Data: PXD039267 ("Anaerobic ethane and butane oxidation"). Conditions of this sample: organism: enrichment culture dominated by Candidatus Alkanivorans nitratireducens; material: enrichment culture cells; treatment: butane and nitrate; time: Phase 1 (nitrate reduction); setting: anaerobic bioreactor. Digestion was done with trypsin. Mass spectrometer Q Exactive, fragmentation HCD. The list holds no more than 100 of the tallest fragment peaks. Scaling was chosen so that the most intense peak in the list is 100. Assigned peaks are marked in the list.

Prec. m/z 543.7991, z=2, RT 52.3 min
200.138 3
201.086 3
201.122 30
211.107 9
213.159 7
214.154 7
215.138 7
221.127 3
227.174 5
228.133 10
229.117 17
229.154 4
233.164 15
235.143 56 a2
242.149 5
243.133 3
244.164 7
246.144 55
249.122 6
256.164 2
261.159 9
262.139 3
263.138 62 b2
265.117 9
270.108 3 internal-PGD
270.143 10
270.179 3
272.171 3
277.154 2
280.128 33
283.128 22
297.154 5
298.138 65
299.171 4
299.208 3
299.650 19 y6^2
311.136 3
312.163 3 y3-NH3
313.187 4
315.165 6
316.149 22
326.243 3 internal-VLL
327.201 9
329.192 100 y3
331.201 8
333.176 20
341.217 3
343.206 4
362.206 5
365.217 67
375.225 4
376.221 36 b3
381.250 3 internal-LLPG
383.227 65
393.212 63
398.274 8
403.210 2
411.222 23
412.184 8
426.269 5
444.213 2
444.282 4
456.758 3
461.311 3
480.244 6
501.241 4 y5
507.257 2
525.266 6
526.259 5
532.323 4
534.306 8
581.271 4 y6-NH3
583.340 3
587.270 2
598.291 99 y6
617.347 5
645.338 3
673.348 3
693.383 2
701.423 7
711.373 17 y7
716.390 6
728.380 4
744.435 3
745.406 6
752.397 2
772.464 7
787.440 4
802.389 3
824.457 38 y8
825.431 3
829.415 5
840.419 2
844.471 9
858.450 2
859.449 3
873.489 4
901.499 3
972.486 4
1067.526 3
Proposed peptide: YVLLPGDPGR, 99%
Error: -3.0 ppm | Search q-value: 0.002